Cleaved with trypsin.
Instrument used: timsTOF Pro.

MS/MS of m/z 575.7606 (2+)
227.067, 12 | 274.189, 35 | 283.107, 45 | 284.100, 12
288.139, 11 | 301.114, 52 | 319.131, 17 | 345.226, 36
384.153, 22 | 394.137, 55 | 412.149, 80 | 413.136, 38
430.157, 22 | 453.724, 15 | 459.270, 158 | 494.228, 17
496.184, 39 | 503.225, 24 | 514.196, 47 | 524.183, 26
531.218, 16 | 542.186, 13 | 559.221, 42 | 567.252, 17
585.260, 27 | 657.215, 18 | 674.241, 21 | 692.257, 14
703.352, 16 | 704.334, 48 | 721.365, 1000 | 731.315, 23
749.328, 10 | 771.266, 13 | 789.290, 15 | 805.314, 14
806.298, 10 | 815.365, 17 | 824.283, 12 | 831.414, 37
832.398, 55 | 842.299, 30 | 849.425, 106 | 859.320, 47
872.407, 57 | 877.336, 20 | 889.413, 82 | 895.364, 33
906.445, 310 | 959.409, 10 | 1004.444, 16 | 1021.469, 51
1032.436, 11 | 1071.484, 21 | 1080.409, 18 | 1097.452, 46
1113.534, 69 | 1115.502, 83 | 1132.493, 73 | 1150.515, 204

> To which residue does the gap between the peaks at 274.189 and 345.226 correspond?
The gap amounts to 71.037; the matching residue is alanine (A) at residue mass 71.037.

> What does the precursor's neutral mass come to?
1149.507 Da, where the mass equals 2 times (m/z − 1.00728).

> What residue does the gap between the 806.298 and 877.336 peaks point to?
gap=71.038; residue=alanine (A); residue mass=71.037

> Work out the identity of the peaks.
274.19 y2 +VR | 345.23 y3 +A | 459.27 y4 +N | 721.37 y6 +FD | 849.43 y7 +Q | 906.45 y8 +G | 453.72 y8++ | 1021.47 y9 +D | 430.16 b4 | 692.26 b6 +FD | 806.30 b7 +N | 877.34 b8 +A | 703.35 y6-H2O | 704.33 y6-NH3 | 831.41 y7-H2O | 832.40 y7-NH3 | 889.41 y8-NH3 | 1004.44 y9-NH3 | 227.07 b2-H2O | 412.15 b4-H2O | 413.14 b4-NH3 | 559.22 b5-H2O | 674.24 b6-H2O | 859.32 b8-H2O | 567.25 precursor-NH3++ | 1150.52 precursor | 301.11 internal DGQ

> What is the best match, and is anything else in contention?
EDGQFDNAVR (near certain)

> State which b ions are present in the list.
b4, b6, b7 and b8.